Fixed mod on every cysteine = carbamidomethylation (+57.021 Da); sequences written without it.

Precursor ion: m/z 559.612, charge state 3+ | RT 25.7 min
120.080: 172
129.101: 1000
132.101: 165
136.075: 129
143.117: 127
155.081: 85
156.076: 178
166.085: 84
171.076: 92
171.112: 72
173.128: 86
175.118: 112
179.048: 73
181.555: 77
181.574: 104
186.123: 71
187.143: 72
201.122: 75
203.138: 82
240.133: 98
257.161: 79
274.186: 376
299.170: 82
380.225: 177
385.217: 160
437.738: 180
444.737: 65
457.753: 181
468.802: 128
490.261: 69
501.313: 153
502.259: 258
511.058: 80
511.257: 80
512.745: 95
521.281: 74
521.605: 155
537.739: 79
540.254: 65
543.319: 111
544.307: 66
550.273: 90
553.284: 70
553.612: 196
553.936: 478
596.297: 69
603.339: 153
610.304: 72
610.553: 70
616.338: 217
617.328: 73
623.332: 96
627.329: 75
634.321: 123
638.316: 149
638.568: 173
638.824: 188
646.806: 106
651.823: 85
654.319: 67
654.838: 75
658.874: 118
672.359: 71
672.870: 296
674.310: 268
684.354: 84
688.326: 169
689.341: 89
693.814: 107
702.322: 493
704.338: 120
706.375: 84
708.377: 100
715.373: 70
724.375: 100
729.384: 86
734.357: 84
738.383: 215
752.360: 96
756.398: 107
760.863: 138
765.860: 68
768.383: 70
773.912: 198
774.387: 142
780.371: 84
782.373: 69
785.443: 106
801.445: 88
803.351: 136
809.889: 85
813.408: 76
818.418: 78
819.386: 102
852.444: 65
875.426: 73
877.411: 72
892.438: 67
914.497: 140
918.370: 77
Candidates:
1. RIDSSDEDRISEVR - very high
Mods: none | Calculated mass: 1675.8125 Da | Explained intensity: 28% | Cleavages seen: 9 of 13 | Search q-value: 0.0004 | Taxon: Homo sapiens | Precursor neutral mass: 1675.814 Da | Cleavage: one end was not made by the enzyme | Order not shown by the fragments: I2-D3, S4-D6, S11-E12
Fragment matches: {"y1": 175.118, "y2": 274.186, "y4": 490.261, "y5": 603.339, "y6(2+)": 380.225, "y7(2+)": 437.738, "y8(2+)": 502.259, "y11(2+)": 646.806, "y13(2+)": 760.863, "b3": 385.217, "b6": 674.310, "b7": 803.351, "b8": 918.370, "b9(2+)": 537.739, "b12(2+)": 702.322, "y2-NH3": 257.161, "b12-NH3(2+)": 693.814, "p-H2O(3+)": 553.612, "p-NH3(3+)": 553.936}

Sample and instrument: The sample under study is from Homo sapiens. Cleavage enzyme: chymotrypsin. Instrument and fragmentation method: Orbitrap Eclipse, HCD.